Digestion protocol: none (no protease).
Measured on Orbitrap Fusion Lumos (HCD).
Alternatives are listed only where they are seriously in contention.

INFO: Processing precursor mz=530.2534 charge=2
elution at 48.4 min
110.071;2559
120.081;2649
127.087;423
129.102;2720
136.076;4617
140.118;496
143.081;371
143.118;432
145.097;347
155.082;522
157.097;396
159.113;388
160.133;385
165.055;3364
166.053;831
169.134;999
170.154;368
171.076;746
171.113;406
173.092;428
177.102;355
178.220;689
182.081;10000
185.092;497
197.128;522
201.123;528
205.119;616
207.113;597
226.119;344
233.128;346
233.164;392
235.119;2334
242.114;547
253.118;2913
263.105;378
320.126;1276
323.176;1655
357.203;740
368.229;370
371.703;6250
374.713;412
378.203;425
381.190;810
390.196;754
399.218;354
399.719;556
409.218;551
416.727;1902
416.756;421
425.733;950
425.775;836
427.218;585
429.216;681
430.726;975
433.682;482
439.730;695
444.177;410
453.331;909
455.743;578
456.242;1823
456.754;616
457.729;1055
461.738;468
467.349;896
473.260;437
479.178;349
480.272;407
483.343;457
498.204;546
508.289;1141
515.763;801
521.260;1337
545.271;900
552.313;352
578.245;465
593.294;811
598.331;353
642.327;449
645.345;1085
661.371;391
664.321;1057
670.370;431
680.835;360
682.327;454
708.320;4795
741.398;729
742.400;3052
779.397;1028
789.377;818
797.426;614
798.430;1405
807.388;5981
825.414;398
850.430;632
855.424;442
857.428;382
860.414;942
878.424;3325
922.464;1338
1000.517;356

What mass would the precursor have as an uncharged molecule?
With 1.00728 as the proton mass, (m/z − 1.00728) × 2 = 1058.492 Da.

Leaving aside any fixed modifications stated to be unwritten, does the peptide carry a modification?
No modifications to list.

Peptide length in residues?
Residue count: 9.

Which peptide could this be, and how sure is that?
KTAEYDVAY
Estimated confidence: 0.98

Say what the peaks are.
182.081 is y1; 253.118 is y2; 593.294 is b5; 708.320 is b6; 807.388 is b7; 878.424 is b8; 789.377 is b7-H2O; 860.414 is b8-H2O; 779.397 is a7; 850.430 is a8; 479.178 is int AEYD; 136.076 is immonium Y

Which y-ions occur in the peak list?
y1 and y2.